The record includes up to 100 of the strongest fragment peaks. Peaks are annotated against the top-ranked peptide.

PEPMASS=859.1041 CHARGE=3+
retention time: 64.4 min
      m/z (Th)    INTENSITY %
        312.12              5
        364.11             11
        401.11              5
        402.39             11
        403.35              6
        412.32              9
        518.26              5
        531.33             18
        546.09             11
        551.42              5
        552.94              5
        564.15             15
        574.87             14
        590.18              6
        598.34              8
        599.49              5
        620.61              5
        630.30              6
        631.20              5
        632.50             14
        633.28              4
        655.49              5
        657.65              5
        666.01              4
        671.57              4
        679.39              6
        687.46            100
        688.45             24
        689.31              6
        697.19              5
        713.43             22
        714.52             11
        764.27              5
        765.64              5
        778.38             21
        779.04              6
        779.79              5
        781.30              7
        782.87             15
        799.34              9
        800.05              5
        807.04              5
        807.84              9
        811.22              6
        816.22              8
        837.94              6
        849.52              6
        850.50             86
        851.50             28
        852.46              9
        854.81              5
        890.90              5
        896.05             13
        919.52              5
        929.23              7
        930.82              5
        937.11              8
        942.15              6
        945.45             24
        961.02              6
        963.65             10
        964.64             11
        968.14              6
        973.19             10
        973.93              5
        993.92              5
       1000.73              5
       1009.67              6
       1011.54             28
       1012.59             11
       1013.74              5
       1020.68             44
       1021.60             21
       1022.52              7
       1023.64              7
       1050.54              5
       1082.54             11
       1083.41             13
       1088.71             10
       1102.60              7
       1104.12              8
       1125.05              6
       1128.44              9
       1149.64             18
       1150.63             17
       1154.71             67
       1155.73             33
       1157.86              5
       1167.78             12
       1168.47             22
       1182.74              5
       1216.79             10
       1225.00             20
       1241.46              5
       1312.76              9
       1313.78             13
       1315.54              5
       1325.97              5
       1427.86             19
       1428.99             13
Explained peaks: y3 +LNR (402.39), y4 +E (531.33), y6 +GV (687.46), y7 +Y (850.50), y8 +L (963.65), y9 +G (1020.68), y10 +E (1149.64), y11 +Y (1312.76), y12 +D (1427.86), y13++ +H (782.87), y18++ (1082.54), y20++ +GI (1167.78), b4 (412.32), b6 +WD (713.43), b9 +ANL (1011.54), b10++ +H (574.87), b11++ +D (632.50), b13++ +YE (778.38), b14++ +G (807.04), b17-H2O++ (964.64), b16++ or y8-H2O (945.45), y6 iso1 (688.45), y7 iso1 (851.50), b9 iso1 (1012.59), y9 iso1 (1021.60), y10 iso1 (1150.63), y12 iso1 (1428.99)
Rank 1: KLGIWDANLHDYEGLYGVELNR (0.99)
Formula: C117H175N31O35; Mass error: +1.5 ppm; Cleavages seen: 13 of 21; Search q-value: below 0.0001

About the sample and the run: Organism(s): Cutibacterium granulosum DSM 20700. Peptides were generated by digestion with trypsin. Precursors were fragmented using CID; instrument: Orbitrap Fusion Lumos. Fragment tolerance: 0.5 m/z.